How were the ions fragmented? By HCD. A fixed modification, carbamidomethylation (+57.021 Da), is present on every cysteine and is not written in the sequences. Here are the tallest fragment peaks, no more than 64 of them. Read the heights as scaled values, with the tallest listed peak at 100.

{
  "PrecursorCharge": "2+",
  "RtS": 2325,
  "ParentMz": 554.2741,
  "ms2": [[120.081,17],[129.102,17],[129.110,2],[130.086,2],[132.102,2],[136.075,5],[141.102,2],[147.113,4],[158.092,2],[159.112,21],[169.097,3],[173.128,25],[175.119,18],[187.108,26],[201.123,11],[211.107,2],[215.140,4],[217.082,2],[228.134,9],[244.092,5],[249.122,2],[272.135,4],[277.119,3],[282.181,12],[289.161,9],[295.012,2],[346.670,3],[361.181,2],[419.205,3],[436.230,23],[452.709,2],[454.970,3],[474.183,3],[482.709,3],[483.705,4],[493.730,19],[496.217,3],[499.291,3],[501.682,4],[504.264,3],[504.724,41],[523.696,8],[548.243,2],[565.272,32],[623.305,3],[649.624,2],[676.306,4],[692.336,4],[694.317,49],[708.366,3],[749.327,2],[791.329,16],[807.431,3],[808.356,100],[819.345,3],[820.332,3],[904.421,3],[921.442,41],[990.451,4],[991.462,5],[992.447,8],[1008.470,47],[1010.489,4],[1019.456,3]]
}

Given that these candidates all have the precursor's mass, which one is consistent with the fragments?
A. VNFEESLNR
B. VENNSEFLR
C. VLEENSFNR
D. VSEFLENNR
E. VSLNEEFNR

Choice E, VSLNEEFNR. b and y ions with a match: 4 for A, 3 for B, 4 for C, 5 for D and 9 for E.

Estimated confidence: 0.99
Fragment matches: y6 808.36, y5 694.32, y8 1008.47, y7 921.44, y4 565.27, b2 187.11, internal SL-CO 173.13, y3 436.23, a2 159.11, y1 175.12, imm(F) 120.08, y6-NH3 791.33, b3-H2O 282.18, internal SL 201.12, internal LN 228.13, y2 289.16, internal NE 244.09, y2-NH3 272.14, y5-H2O 676.31, y3-NH3 419.21, b2-H2O 169.10, y7-NH3 904.42, internal EF 277.12, y1-NH3 158.09, internal EF-CO 249.12, y4-NH3 548.24, y7-NH3(2+) 452.71